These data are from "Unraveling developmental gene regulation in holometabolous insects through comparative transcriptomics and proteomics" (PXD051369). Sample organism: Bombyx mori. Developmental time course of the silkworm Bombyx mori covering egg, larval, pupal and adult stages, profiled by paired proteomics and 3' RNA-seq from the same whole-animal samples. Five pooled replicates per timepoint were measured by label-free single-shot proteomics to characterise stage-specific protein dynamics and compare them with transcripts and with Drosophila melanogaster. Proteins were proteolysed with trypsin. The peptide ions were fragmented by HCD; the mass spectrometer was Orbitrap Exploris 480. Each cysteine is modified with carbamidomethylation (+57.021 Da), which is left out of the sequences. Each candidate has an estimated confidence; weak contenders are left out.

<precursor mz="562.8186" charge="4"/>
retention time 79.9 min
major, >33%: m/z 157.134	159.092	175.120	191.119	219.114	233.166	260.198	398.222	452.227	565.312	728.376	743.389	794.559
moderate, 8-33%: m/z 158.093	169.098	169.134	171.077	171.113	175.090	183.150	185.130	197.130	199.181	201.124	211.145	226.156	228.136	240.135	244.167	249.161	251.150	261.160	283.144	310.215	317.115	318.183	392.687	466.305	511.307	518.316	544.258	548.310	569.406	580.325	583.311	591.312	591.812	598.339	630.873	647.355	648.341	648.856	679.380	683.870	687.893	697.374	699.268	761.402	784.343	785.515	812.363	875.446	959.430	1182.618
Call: FIHLSYLNAEEHPKPLVLK
Probability: 99%
Lower-ranked matches: none in contention
Theoretical neutral mass: 2247.2416 Da
Precursor error: +1.7 ppm
Backbone bonds with an ion: 11 of 18
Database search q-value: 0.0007
Source protein: NADH dehydrogenase [ubiquinone] 1 alpha subcomplex subunit 9, mitochondrial (101738045, A0A8R2AJB3)
Protein's organism: Bombyx mori
Precursor neutral mass: 2247.245 Da
Fragment assignments:
233.166,a2
260.198,y2
261.160,b2
310.215,int(PLV)
398.222,b3
466.305,y8²⁺
511.307,b4
569.406,y5
580.325,b5-H2O
598.339,b5
630.873,y11²⁺
679.380,y12-NH3²⁺
687.893,y12²⁺
743.389,b6-H2O
761.402,b6
794.559,y7